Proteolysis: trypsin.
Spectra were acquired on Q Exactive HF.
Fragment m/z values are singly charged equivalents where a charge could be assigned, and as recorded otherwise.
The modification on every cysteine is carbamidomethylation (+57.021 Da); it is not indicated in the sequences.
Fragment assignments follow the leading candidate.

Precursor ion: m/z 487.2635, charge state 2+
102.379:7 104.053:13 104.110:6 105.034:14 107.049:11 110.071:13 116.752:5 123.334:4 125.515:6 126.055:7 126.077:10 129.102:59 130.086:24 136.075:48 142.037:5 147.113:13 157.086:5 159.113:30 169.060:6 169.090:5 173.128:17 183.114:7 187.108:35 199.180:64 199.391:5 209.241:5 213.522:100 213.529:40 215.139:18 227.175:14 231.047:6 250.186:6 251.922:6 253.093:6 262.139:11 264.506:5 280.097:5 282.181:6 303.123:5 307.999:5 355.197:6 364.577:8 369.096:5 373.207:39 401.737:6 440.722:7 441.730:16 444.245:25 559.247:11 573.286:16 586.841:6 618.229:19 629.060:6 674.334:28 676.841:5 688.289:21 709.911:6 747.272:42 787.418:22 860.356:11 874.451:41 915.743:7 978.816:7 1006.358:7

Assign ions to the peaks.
[(129.10, "y1-18"), (130.09, "y1-17"), (147.11, "y1"), (159.11, "a2"), (187.11, "b2"), (282.18, "b3-18"), (355.20, "y3-18"), (373.21, "y3"), (444.25, "y4"), (573.29, "y5"), (674.33, "y6"), (787.42, "y7"), (874.45, "y8")]

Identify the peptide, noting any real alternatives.
* VSLTEAPEK (0.99)

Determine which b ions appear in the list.
b2.

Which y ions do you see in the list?
y1, y3, y4, y5, y6, y7 and y8.